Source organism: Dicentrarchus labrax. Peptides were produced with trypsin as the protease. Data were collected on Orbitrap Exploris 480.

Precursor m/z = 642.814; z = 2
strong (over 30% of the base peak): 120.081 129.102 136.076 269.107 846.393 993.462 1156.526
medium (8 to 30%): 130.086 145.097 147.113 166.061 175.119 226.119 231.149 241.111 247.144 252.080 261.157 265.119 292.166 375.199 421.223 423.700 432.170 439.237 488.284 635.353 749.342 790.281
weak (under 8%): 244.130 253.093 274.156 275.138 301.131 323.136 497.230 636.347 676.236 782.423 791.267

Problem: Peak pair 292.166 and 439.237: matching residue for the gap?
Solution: Difference 147.071, in line with phenylalanine (F) (residue mass 147.068).

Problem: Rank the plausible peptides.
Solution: KYFPC[Carbamidomethyl]IWDR
ID confidence: 0.99

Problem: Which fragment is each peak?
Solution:
120.081  immonium F
136.076  immonium Y
175.119  y(1)
274.156  b(2)-H2O
275.138  b(2)-NH3
292.166  b(2)
421.223  b(3)-H2O
423.700  y(6)++
439.237  b(3)
497.230  y(7)++
749.342  y(5)
846.393  y(6)
993.462  y(7)
1156.526  y(8)

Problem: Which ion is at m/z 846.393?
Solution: The peak at m/z 846.393 is assigned to y(6), which represents the last 6 residues (PCIWDR), charge 1+.